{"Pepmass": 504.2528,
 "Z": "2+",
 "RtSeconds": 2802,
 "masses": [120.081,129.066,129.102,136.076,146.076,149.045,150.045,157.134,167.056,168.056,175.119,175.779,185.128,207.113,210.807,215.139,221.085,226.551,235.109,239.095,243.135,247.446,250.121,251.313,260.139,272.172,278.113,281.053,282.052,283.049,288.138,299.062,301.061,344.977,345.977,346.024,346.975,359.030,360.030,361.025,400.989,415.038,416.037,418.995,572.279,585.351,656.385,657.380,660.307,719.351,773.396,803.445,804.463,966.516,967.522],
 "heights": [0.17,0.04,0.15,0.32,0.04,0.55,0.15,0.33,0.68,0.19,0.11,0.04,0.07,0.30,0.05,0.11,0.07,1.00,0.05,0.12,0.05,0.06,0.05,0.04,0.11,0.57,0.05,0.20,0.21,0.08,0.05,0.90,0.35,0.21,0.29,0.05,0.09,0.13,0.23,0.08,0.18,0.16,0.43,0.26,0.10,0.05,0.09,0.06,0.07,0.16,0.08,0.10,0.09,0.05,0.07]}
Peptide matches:
1) AYIC[+57.0215]LDPR (confidence 90%)
Modifications: carbamidomethylation on C4 | Monoisotopic mass: 1006.4906 Da | Explained intensity: 15% | Observed mass: 1006.491 Da
Peak assignments: 272.17 (y2), 136.08 (immonium Y), 207.11 (a2), 175.12 (y1), 773.40 (y6), 660.31 (y5), 235.11 (b2)

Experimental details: The sample was taken from Fomitopsis pinicola. The peptides come from proteins digested with trypsin. Mass spectrometer: Orbitrap Exploris 480.